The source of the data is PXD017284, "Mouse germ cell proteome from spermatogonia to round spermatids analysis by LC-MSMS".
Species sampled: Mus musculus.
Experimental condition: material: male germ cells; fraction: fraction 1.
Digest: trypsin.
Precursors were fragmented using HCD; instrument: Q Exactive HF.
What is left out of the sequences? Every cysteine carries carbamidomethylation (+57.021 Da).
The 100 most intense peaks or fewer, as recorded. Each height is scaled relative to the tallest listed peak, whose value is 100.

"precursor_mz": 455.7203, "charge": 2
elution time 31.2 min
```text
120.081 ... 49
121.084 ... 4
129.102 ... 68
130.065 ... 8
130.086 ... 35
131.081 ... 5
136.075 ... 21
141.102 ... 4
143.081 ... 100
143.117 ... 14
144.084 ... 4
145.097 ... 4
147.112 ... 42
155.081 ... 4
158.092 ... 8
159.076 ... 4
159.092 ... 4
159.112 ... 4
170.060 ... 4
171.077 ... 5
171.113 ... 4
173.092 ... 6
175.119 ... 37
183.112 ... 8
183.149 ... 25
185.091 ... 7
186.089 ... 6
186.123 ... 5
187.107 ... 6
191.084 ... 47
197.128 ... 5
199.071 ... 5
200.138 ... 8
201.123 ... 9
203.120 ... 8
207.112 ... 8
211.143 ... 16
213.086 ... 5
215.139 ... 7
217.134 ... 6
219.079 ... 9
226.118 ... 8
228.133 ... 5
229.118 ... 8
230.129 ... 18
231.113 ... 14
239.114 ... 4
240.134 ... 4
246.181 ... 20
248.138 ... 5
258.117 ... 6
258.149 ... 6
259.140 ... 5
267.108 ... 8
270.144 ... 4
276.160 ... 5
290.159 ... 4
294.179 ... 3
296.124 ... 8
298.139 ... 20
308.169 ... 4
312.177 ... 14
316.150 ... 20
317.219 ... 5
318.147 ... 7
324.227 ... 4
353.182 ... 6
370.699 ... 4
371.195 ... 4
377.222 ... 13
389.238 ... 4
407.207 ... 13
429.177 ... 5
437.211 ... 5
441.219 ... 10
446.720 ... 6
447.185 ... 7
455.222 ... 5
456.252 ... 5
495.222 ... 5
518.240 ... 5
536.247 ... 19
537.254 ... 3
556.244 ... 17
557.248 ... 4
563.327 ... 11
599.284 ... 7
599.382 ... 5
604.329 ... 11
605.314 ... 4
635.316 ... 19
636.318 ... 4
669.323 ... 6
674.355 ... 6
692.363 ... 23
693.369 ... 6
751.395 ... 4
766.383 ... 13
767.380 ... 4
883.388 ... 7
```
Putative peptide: SMESVMVK
Match probability: 99%
Also possible: none in contention
Modifications: none
Mass error: -4.3 ppm
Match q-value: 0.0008
Protein: DNA-directed RNA polymerase II subunit RPB1 (Polr2a, P08775)
Residues: 867-874
Species: Mus musculus
Neutral mass: 909.426 Da
Order not fixed by the main ion series: S1-M2, S4-V5
Matched peaks: 147.112 -> y1 +K; 246.181 -> y2 +V; 377.222 -> y3 +M; 563.327 -> y5 +SV; 692.363 -> y6 +E; 219.079 -> b2 +SM; 129.102 -> y1-H2O; 130.086 -> y1-NH3; 674.355 -> y6-H2O; 191.084 -> a2; 446.720 -> p-H2O 2+; 693.369 -> y6 isotope